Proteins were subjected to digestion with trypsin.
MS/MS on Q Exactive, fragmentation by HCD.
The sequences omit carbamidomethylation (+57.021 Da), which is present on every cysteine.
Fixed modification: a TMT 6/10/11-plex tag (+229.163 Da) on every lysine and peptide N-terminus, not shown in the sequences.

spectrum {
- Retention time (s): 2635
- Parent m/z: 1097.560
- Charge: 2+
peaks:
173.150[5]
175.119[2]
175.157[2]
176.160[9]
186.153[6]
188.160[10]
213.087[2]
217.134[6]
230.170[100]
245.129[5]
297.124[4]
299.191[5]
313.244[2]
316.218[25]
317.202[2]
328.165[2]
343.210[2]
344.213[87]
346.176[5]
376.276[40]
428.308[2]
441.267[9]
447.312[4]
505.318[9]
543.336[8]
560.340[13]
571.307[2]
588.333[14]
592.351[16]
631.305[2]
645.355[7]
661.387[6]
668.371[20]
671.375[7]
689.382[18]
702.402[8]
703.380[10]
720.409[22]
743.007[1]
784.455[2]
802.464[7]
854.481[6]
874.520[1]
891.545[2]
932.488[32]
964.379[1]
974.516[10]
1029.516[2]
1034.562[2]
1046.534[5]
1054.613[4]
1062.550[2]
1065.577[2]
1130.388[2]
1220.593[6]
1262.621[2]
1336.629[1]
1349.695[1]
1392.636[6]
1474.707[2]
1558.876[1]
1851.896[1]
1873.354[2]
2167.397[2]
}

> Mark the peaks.
y1 +K 376.276, y2 +E 505.318, y3 +S 592.351, y4 +Q 720.409, y6 +PD 932.488, y7 +N 1046.534, y9 +SS 1220.593, y11 +GD 1392.636, b1 +N 344.213, b2 +P 441.267, b3 +F 588.333, b4 +T 689.382, b5 +L 802.464, b7 +GD 974.516, b10 +SSN 1262.621, b12 +PD 1474.707, y4-H2O 702.402, y4-NH3 703.380, y7-NH3 1029.516, b3-NH3 571.307, b4-H2O 671.375, b5-H2O 784.455, a1 316.218, a3 560.340, a4 661.387, internal-PD 213.087, internal-PF-CO 217.134, internal-PF 245.129, internal-PFT-H2O 328.165, internal-PFT 346.176, internal-PFTLGD 631.305, cleaved tag 230.170

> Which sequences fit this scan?
- NPFTLGDSSNPDQSEK [0.99]

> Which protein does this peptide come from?
Zinc finger protein ZPR1 (Zpr1, Q62384), residues 368 to 383.